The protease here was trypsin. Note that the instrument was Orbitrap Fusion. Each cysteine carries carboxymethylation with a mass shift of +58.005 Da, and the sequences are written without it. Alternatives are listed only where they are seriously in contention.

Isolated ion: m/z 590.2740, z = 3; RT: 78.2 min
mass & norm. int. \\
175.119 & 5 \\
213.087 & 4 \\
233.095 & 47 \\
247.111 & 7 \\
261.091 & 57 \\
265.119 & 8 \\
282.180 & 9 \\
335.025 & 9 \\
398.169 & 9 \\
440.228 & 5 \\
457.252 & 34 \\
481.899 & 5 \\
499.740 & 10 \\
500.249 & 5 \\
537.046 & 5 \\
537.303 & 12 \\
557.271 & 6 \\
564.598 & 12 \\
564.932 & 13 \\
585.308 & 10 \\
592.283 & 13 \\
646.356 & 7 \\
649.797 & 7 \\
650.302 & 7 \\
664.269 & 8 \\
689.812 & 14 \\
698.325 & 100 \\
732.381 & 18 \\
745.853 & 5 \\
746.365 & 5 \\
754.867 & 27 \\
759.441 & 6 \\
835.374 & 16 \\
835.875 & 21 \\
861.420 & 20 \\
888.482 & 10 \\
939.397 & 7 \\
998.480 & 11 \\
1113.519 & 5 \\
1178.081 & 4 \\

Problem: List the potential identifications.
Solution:
#1 VCLPDANHEFQPGQR | confident

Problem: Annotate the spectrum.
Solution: 175.119 = y1 +R; 457.252 = y4 +PGQ; 585.308 = y5 +Q; 732.381 = y6 +F; 861.420 = y7 +E; 998.480 = y8 +H; 499.740 = y8²⁺; 592.283 = y10²⁺ +AN; 649.797 = y11²⁺ +D; 698.325 = y12²⁺ +P; 754.867 = y13²⁺ +L; 835.374 = y14²⁺ +C; 261.091 = b2 +VC; 440.228 = y4-NH3; 689.812 = y12-NH3²⁺; 745.853 = y13-H2O²⁺; 233.095 = a2; 213.087 = PD internal; 398.169 = PDAN internal; 664.269 = PDANHE internal; 650.302 = y11²⁺ 13C; 835.875 = y14²⁺ 13C

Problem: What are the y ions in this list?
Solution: y1, y4, y5, y6, y7, y8, y10, y11, y12, y13 and y14.

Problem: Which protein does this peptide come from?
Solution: Transmembrane protease serine 11E (Tmprss11e, Q5S248), residues 296 to 310.

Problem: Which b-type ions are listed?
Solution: b2.